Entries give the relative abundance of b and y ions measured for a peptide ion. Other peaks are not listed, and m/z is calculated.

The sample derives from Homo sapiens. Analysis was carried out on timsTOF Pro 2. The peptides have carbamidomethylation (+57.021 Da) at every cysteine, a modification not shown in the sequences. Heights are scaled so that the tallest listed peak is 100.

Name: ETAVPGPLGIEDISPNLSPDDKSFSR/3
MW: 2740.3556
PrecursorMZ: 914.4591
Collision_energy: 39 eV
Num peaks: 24
231.098 8 b2
302.135 47 b3
401.203 59 b4
476.230 24 y8^2
496.251 10 y4
519.746 37 y9^2
555.277 48 b6
576.288 19 y10^2
624.346 8 y5
681.836 17 y12^2
739.373 35 y6
822.436 8 b9
951.453 9 y8
988.982 36 y18^2
1038.485 23 y9
1094.050 16 y20^2
1122.561 42 y21^2
1123.563 8 b22^2
1151.569 17 y10
1171.087 100 y22^2
1220.621 20 y23^2
1362.665 8 y12
1379.705 10 b14
1449.697 16 y13

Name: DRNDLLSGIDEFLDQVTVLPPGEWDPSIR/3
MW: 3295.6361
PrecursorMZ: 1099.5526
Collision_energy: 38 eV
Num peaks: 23
386.178 71 b3
472.288 71 y4
480.233 32 y8^2
577.285 91 y10^2
614.289 20 b5
614.794 14 b11^2
633.828 14 y11^2
683.362 100 y12^2
773.394 39 y6
866.413 71 b15^2
902.437 87 y7
915.947 67 b16^2
966.471 88 b17^2
984.511 30 b9
1016.005 58 b18^2
1056.511 22 y9
1072.547 78 b19^2
1153.564 99 y10
1157.073 39 y20^2
1228.580 33 b11
1266.648 90 y11
1365.716 48 y12
1466.764 88 y13

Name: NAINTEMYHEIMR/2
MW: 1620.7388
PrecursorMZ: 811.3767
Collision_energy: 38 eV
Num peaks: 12
299.171 42 b3
306.159 19 y2
514.262 38 b5
548.286 56 y4
685.345 44 y5
848.408 80 y6
937.408 61 b8
979.449 33 y7
1074.467 69 b9
1108.491 100 y8
1209.539 77 y9
1323.582 73 y10

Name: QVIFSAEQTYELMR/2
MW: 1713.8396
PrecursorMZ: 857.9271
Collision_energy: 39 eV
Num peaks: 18
228.134 60 b2
306.159 14 y2
341.218 99 b3
419.243 100 y3
488.287 54 b4
548.286 28 y4
575.319 15 b5
646.356 32 b6
711.349 50 y5
775.398 33 b7
812.397 45 y6
940.456 37 y7
1069.498 59 y8
1140.535 35 y9
1227.567 50 y10
1374.636 62 y11
1409.695 14 b12
1487.720 51 y12

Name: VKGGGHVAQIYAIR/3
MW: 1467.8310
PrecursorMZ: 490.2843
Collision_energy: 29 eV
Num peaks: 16
268.651 39 b6^2
342.214 25 b4
359.240 27 y3
399.235 52 b5
522.303 100 y4
535.809 13 y9^2
536.294 68 b6
621.341 26 y12^2
635.388 67 y5
685.389 48 y13^2
706.399 13 b8
763.446 54 y6
834.458 26 b9
834.483 59 y7
933.552 48 y8
947.542 26 b10

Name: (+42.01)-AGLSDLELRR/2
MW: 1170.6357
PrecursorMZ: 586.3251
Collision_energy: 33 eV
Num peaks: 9
284.160 17 b3
331.220 16 y2
444.304 100 y3
573.347 39 y4
599.304 38 b6
686.431 39 y5
801.458 20 y6
888.490 47 y7
997.531 56 b9

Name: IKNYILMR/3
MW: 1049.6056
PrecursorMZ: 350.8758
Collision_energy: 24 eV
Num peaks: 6
306.159 23 y2
356.229 28 b3
419.243 100 y3
519.293 49 b4
532.328 21 y4
809.434 51 y6

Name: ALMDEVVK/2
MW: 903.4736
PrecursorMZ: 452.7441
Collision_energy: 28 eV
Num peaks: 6
246.181 20 y2
345.250 33 y3
474.292 39 y4
589.319 100 y5
720.360 59 y6
833.444 86 y7

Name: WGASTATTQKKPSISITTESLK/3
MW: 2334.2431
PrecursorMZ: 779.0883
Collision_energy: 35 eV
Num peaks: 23
315.145 56 b3
347.229 53 y3
402.177 56 b4
574.262 44 b6
577.319 15 y5
580.807 44 b11^2
588.330 77 y11^2
652.377 83 y12^2
716.424 35 y13^2
830.978 15 y15^2
878.483 41 y8
881.501 17 y16^2
917.020 59 y17^2
967.544 71 y18^2
995.018 39 b19^2
1011.060 65 y19^2
1032.511 100 b10
1046.578 17 y20^2
1075.089 95 y21^2
1078.599 36 y10
1160.606 35 b11
1175.652 71 y11
1303.747 79 y12